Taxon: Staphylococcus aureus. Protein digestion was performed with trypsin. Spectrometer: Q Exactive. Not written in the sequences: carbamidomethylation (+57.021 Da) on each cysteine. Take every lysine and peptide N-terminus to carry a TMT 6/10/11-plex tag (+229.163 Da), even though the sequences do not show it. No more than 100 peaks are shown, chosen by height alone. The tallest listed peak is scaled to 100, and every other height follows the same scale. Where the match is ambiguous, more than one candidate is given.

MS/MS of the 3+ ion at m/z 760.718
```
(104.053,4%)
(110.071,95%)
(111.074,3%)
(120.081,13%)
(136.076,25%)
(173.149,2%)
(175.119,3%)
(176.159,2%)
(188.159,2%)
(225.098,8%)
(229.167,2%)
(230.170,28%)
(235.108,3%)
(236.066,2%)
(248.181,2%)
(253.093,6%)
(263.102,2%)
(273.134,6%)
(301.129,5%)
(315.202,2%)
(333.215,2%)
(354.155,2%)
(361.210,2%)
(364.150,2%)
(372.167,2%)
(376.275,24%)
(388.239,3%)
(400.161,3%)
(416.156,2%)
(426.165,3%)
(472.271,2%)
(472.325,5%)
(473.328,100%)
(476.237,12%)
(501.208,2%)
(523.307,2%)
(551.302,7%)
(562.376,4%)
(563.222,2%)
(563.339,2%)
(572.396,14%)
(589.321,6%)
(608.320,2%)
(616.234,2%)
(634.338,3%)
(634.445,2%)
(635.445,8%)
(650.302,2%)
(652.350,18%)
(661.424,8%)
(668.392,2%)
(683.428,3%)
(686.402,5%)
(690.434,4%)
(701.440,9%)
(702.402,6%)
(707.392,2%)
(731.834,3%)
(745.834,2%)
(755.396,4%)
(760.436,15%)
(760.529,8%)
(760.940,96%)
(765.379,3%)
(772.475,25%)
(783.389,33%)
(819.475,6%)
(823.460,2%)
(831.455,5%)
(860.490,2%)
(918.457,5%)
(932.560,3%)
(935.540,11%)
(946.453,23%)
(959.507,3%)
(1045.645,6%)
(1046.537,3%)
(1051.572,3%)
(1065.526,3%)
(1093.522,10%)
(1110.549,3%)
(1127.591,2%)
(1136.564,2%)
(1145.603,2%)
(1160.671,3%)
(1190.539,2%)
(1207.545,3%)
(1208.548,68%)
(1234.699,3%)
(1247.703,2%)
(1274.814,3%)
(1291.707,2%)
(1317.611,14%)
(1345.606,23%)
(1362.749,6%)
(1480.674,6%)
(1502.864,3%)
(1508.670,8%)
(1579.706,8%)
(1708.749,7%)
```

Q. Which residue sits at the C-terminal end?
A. Lysine, K.

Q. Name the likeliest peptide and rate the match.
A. GTYTMYFDHYAEVPK - almost certain, 99%

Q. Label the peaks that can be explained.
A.
y1 376.275
y2 473.328
y3 572.396
y4 701.440
y5 772.475
y6 935.540
b2 388.239
b3 551.302
b4 652.350
b5 783.389
b6 946.453
b7 1093.522
b8 1208.548
b9 1345.606
b10 1508.670
b11 1579.706
b12 1708.749
y4-18 683.428
b4-18 634.338
b5-18 765.379
b8-18 1190.539
b10-18^2+ 745.834
a3 523.307
a5 755.396
a6 918.457
a7 1065.526
a9 1317.611
a10 1480.674
int(DH-28) 225.098
int(YA) 235.108
int(DH) 253.093
int(FD) 263.102
int(HY-28) 273.134
int(HY) 301.129
int(YAE) 364.150
int(HYA) 372.167
int(FDH) 400.161
int(DHY) 416.156
int(YFD) 426.165
int(HYAE) 501.208
int(YFDH) 563.222
immonium M 104.053
immonium H 110.071
immonium F 120.081
immonium Y 136.076
tag ion 230.170
immonium H iso1 111.074

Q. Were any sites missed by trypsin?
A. Count: 0.

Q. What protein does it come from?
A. Elongation factor G (fusA, P68790), residues 666 to 680; it is shared, with other genes numbering 1.

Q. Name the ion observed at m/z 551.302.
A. Identity of m/z 551.302: b3 - the first 3 residues (GTY), charge 1+.

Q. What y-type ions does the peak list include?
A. y1, y2, y3, y4, y5 and y6.